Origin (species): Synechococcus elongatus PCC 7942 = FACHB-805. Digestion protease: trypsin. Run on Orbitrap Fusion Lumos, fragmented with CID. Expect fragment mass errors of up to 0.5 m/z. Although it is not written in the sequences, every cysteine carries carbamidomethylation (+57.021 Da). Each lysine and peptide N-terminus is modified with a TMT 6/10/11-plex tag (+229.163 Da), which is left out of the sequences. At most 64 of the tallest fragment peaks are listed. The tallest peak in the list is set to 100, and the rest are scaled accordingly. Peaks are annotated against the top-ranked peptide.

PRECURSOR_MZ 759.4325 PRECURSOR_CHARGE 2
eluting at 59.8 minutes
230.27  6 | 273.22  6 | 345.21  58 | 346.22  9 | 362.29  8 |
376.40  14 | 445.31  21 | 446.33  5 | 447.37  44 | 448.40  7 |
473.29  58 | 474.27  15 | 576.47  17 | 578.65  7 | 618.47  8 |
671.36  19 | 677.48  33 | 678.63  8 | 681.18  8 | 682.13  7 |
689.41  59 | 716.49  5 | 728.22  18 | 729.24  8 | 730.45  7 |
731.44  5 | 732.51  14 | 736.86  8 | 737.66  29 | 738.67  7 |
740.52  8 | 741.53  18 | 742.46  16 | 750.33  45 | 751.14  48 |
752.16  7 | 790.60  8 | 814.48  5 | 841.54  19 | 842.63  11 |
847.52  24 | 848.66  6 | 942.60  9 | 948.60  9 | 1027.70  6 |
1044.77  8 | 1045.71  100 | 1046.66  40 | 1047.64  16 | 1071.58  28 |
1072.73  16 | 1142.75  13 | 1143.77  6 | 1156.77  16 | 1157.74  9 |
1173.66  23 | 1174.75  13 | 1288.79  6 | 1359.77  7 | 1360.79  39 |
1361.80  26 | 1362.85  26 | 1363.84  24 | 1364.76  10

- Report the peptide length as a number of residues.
  Residue count: 10.

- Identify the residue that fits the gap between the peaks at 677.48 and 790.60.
  Delta = 113.12; match: leucine or isoleucine (L/I) (residue mass 113.08).

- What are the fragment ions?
  y1 +K = 376.40; y2 +A = 447.37; y3 +E = 576.47; y4 +T = 677.48; y5 +L = 790.60; y6 +G = 847.52; y7 +T = 948.60; y8 +P = 1045.71; y9 +Q = 1173.66; b1 +D = 345.21; b2 +Q = 473.29; b4 +PT = 671.36; b6 +GL = 841.54; b7 +T = 942.60; b8 +E = 1071.58; b9 +A = 1142.75; y8-H2O = 1027.70; a2 = 445.31; precursor-H2O^2 = 750.33; y2 13C = 448.40; b2 13C = 474.27; y4 13C = 678.63; b6 13C = 842.63; y6 13C = 848.66; y8 13C = 1046.66; b8 13C = 1072.73; b9 13C = 1143.77; y9 13C = 1174.75

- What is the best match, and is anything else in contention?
  DQPTGLTEAK, 0.99